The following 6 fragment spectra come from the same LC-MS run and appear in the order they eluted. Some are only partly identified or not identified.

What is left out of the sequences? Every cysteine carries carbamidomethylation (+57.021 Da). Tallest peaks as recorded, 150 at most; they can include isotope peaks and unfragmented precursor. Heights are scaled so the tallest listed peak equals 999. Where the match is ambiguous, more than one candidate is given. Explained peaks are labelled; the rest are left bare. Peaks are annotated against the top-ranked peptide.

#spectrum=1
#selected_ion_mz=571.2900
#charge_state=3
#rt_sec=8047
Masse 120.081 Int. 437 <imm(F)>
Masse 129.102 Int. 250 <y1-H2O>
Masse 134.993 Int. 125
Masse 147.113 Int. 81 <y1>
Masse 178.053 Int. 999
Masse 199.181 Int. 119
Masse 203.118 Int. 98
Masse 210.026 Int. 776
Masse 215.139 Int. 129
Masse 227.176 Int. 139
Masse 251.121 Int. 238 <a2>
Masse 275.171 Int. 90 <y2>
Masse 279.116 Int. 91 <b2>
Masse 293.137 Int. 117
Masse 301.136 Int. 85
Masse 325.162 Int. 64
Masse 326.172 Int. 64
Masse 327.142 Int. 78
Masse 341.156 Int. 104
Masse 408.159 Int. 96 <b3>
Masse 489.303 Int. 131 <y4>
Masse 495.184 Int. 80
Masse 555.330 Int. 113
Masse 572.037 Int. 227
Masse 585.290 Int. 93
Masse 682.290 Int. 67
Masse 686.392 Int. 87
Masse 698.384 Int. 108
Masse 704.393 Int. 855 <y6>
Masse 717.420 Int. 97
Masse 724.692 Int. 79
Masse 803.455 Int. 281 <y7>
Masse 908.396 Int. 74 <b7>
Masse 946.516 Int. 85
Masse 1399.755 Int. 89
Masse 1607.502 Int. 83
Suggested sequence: FMESWNLVSQTLQK picked at isotope +1
P(correct): 0.98
Also possible: n/a
Theoretical neutral mass: 1709.8447 Da
Protein match: Mitochondrial import inner membrane translocase subunit tim-13 (tin-13, O45319)
Species: Caenorhabditis elegans

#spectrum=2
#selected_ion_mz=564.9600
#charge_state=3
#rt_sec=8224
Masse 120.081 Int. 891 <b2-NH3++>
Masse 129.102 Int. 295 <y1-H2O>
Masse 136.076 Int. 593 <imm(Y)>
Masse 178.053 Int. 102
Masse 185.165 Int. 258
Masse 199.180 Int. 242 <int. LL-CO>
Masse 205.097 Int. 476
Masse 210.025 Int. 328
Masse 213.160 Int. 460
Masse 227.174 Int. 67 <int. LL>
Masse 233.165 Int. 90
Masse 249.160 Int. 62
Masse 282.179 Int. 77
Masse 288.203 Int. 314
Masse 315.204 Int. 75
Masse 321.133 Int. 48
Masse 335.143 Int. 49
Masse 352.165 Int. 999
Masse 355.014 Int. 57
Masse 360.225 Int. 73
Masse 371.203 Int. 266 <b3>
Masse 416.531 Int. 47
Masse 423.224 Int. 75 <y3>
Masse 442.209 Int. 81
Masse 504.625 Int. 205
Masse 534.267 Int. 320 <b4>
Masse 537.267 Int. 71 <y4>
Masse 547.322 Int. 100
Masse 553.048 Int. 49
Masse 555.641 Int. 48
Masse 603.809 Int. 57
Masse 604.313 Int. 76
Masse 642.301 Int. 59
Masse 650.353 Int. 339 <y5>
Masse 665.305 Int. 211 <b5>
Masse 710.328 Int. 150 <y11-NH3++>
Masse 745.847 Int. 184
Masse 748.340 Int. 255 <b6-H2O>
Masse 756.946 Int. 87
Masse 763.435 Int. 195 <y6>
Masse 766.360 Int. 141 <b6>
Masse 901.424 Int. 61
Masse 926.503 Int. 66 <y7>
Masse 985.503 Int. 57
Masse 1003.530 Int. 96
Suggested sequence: RVDYMTYLLNFEK picked at isotope +1
P(correct): 0.99
Also possible: n/a
Theoretical neutral mass: 1690.8389 Da
Protein match: Matrin-type domain-containing protein (prp-9, Q22469)
Species: Caenorhabditis elegans

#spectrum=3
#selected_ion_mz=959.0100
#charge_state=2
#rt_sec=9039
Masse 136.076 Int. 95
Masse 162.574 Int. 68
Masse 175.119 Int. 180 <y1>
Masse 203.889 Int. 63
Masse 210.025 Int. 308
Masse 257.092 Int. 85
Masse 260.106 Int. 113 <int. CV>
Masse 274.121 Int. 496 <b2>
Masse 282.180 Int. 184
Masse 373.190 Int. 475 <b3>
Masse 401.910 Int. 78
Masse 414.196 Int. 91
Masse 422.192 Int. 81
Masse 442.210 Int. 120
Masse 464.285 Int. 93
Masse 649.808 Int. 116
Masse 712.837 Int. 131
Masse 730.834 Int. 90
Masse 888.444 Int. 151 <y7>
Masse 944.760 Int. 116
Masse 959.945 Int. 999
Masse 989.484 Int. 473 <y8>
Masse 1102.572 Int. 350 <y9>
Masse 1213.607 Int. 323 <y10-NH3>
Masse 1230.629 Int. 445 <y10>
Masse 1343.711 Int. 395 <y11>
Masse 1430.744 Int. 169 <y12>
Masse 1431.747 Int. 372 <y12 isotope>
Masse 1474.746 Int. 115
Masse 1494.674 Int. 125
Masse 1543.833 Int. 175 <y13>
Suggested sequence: LCVLSLQLTDNEELLR picked at isotope +1
P(correct): 0.99
Also possible: n/a
Theoretical neutral mass: 1915.0085 Da
Protein match: BTB domain-containing protein (ivns-1, Q21854)
Species: Caenorhabditis elegans

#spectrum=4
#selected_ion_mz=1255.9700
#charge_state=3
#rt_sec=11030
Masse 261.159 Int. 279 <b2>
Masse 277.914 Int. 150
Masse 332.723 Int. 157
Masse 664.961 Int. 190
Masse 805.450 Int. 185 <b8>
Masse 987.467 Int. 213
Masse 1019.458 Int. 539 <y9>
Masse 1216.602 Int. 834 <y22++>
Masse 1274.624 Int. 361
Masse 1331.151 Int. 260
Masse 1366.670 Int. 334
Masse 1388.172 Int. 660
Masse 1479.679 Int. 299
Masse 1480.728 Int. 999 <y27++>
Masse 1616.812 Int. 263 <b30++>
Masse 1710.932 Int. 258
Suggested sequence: LFVSSGTLSVNIDGSCQVLAEEVLKVEEIDESAAR picked at isotope +1
P(correct): 0.50
Also possible: LFVSSGTLSVN[Deamidated]IDGSCQVLAEEVLKVEEIDESAAR [0.05]

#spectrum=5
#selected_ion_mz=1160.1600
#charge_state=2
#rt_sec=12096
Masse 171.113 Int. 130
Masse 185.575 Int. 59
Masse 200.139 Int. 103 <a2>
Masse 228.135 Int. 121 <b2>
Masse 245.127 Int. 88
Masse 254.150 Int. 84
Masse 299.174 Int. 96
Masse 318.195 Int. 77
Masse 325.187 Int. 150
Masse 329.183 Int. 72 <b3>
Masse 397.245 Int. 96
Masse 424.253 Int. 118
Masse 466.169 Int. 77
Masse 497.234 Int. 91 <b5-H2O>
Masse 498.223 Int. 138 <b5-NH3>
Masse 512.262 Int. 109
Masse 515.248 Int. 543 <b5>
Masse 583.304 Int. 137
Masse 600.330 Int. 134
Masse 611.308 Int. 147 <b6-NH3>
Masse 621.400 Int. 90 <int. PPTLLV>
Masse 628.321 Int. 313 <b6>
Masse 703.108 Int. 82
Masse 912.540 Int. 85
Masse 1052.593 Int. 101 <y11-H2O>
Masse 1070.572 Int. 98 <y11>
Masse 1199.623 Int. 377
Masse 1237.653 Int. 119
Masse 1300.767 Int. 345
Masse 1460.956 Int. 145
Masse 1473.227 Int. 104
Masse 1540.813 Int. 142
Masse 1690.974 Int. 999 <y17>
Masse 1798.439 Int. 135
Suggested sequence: NLTDALPPTLLVHGVSSVISTAL picked at isotope +1
P(correct): 0.60
Also possible: n/a

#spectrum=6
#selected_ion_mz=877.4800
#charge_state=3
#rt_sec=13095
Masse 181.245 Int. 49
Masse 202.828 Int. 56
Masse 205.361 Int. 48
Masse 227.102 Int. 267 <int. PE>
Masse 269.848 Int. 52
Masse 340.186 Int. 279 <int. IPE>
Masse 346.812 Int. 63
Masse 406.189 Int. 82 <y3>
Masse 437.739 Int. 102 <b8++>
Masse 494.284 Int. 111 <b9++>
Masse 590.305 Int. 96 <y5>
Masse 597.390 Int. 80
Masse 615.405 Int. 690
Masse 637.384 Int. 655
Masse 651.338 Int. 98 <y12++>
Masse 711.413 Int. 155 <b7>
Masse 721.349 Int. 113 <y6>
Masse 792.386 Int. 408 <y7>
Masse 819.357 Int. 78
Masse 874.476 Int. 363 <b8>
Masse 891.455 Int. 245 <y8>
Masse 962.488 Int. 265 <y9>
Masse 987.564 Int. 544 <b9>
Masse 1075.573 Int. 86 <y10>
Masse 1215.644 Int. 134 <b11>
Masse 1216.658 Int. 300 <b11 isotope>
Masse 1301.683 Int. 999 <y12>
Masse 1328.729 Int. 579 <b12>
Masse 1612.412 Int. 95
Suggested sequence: RGDVVALYLPMIPELAVAMLACAR picked at isotope +1
P(correct): 0.99
Also possible: n/a
Theoretical neutral mass: 2628.3954 Da
Protein match: Acetyl-coenzyme A synthetase (acs-19, Q18496)
Species: Caenorhabditis elegans

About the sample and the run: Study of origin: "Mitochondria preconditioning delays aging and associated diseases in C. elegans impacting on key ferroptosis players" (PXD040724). The sample under study is from Caenorhabditis elegans. The study asks whether mild iron depletion, through frataxin silencing or the iron chelator bipyridine, protects C. elegans against hypoxia-, age- and proteotoxicity-induced neuromuscular decline, possibly by counteracting ferroptosis. Proteomics of worm lysates was used to examine the mechanism. Recorded for this sample: material: whole worms; extract: tryptic digest of worm lysate. Cleaved with trypsin. The instrument used was Q Exactive.